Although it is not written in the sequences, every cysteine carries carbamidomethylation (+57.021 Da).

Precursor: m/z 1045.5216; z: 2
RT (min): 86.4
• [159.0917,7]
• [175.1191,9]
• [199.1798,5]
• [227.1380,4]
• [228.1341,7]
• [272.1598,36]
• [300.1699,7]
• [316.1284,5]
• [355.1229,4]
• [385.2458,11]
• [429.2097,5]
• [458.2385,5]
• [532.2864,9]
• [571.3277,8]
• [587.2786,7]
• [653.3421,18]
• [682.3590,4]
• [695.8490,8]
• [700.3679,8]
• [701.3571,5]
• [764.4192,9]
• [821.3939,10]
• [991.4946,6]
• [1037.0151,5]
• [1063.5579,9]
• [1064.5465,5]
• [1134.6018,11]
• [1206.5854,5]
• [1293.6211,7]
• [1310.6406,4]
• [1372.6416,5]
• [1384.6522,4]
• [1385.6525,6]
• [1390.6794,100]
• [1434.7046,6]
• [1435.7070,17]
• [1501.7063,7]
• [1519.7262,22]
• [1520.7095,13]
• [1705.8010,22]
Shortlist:
  SAIIWEPSGSAGIWSEIMR	almost certain, 99%
Modifications: none
Formula: C94H144N24O28S
Calculated mass: 2089.0303 Da
Precursor mass error: -0.8 ppm
Cleavages seen: 9 of 18
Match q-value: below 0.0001
Source protein: Elongator complex protein 2 (A0A7M7IT67)
Matched peaks:
• [159.0917,7] [W immonium]
• [175.1191,9] [y1]
• [199.1798,5] [?]
• [227.1380,4] [?]
• [228.1341,7] [?]
• [272.1598,36] [b3]
• [300.1699,7] [internal IW]
• [316.1284,5] [internal WE]
• [355.1229,4] [?]
• [385.2458,11] [b4]
• [429.2097,5] [?]
• [458.2385,5] [?]
• [532.2864,9] [?]
• [571.3277,8] [b5]
• [587.2786,7] [?]
• [653.3421,18] [?]
• [682.3590,4] [b6-H2O]
• [695.8490,8] [y13++]
• [700.3679,8] [b6]
• [701.3571,5] [?]
• [764.4192,9] [?]
• [821.3939,10] [y6]
• [991.4946,6] [y8]
• [1037.0151,5] [parent-NH3++]
• [1063.5579,9] [?]
• [1064.5465,5] [?]
• [1134.6018,11] [?]
• [1206.5854,5] [y11]
• [1293.6211,7] [y12]
• [1310.6406,4] [?]
• [1372.6416,5] [y13-H2O]
• [1384.6522,4] [?]
• [1385.6525,6] [?]
• [1390.6794,100] [y13]
• [1434.7046,6] [?]
• [1435.7070,17] [?]
• [1501.7063,7] [y14-H2O]
• [1519.7262,22] [y14]
• [1520.7095,13] [?]
• [1705.8010,22] [y15]

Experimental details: Sample source (organism): Nasonia vitripennis. Protease for the digest: trypsin. The spectra were recorded on Q Exactive HF.